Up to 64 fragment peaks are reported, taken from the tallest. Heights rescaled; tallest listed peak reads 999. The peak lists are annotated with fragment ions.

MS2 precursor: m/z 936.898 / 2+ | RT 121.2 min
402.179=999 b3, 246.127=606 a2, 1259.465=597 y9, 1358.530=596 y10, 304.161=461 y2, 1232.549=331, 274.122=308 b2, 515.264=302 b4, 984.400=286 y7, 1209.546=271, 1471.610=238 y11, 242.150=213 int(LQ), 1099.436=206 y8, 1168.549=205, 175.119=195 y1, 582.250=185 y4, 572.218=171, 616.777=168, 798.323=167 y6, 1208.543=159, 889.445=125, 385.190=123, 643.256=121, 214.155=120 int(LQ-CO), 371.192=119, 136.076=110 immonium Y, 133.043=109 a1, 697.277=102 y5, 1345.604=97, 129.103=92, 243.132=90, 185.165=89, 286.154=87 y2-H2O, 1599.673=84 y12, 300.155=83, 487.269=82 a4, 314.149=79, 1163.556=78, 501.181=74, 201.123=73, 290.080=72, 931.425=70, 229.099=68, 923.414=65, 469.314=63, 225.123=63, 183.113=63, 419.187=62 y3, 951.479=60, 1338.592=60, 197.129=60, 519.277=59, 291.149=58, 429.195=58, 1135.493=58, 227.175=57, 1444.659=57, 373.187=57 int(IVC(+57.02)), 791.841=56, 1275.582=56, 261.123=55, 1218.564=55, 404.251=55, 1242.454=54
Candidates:
1) C(+57.02)LQIVC(+57.02)DWTDYDER (99%)
Backbone bonds with an ion: 12 of 13; Source protein: UDP-N-acetylglucosamine--peptide N-acetylglucosaminyltransferase 110 kDa subunit (OGT, O15294); Protein's organism: Homo sapiens; Observed mass: 1871.781 Da; Order not fixed by the main ion series: C1-L2

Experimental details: Sample organism: Homo sapiens. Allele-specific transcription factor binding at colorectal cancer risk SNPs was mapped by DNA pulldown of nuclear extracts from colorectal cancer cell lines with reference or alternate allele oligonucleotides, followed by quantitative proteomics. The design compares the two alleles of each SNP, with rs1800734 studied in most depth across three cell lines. Experimental condition: strain: LoVo. Fragmented by HCD.